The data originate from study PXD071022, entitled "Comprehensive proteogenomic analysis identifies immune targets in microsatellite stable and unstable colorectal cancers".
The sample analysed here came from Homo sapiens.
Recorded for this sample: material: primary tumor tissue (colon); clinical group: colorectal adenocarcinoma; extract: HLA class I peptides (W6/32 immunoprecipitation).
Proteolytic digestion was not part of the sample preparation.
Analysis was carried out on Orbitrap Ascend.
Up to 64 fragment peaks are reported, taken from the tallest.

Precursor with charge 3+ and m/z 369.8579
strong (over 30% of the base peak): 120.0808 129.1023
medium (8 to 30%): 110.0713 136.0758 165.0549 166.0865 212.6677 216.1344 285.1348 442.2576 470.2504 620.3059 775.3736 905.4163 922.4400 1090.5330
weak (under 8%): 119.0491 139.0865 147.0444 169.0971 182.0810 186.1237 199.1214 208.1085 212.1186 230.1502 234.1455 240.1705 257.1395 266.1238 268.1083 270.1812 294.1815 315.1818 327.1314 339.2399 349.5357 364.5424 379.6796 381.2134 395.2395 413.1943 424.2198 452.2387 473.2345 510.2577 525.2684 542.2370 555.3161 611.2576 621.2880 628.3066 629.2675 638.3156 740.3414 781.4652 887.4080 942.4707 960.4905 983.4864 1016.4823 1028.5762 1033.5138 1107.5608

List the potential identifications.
{"GKFHQESKF": "almost certain, 99%"}

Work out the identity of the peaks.
y1 (166.0865), y2 (294.1815), y3 (381.2134), y4 (510.2577), y5 (638.3156), y6 (775.3736), y7 (922.4400), b2 (186.1237), b4 (470.2504), b8 (942.4707), y5-H2O (620.3059), y5-NH3 (621.2880), y6-NH3^2+ (379.6796), y7-NH3 (905.4163), y8-NH3 (1033.5138), b2-NH3 (169.0971), b3-H2O (315.1818), b4-H2O (452.2387), a4 (442.2576), parent (1107.5608), int(FHQ) (413.1943), int(QESK) (473.2345), int(FHQE) (542.2370), H immonium (110.0713), F immonium (120.0808)